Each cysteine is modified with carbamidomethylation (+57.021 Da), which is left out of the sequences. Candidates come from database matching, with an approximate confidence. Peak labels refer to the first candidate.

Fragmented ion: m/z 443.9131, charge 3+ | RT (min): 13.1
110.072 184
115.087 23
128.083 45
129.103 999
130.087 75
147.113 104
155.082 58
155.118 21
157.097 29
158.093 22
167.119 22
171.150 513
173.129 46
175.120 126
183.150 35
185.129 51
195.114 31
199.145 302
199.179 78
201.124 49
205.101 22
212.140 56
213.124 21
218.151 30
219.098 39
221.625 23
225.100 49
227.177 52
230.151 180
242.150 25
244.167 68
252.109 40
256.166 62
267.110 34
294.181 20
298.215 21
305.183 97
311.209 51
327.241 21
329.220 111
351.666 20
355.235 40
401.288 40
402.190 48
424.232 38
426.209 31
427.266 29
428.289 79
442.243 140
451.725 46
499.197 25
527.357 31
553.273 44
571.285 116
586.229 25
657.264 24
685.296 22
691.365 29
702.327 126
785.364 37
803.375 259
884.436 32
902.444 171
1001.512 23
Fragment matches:
m/z 147.113: y1
m/z 218.151: y2
m/z 305.183: y3
m/z 442.243: y4
m/z 221.625: y4++
m/z 571.285: y5
m/z 702.327: y6
m/z 351.666: y6++
m/z 803.375: y7
m/z 402.190: y7++
m/z 902.444: y8
m/z 451.725: y8++
m/z 1001.512: y9
m/z 230.151: b2
m/z 329.220: b3
m/z 428.289: b4
m/z 527.357: b5
m/z 129.103: y1-H2O
m/z 130.087: y1-NH3
m/z 201.124: y2-NH3
m/z 424.232: y4-H2O
m/z 553.273: y5-H2O
m/z 685.296: y6-NH3
m/z 785.364: y7-H2O
m/z 884.436: y8-H2O
m/z 212.140: b2-H2O
m/z 213.124: b2-NH3
m/z 311.209: b3-H2O
m/z 171.150: int. VV-CO
m/z 199.145: int. VV
m/z 225.100: int. HS
m/z 267.110: int. EH
m/z 298.215: int. VVV
m/z 327.241: int. KVV
m/z 499.197: int. TMEH
m/z 110.072: Imm-H
Proposed peptide: TKVVVTMEHSAK
Estimated probability: 0.99
Error: +3.9 ppm
Explained intensity: 79%
Bonds covered: 10 of 11
From protein: Succinyl-CoA:3-ketoacid coenzyme A transferase 1, mitochondrial (OXCT1, P55809)
Position in protein: 435-446
Observed mass: 1328.717 Da

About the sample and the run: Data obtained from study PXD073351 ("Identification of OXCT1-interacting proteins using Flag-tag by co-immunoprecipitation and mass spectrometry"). Sample: Homo sapiens. Sample conditions: strain: Huh7; material: cells; extract: Flag immunoprecipitate, in-gel trypsin digest. The sample was digested using trypsin. Data were collected with HCD fragmentation on Q Exactive HF-X.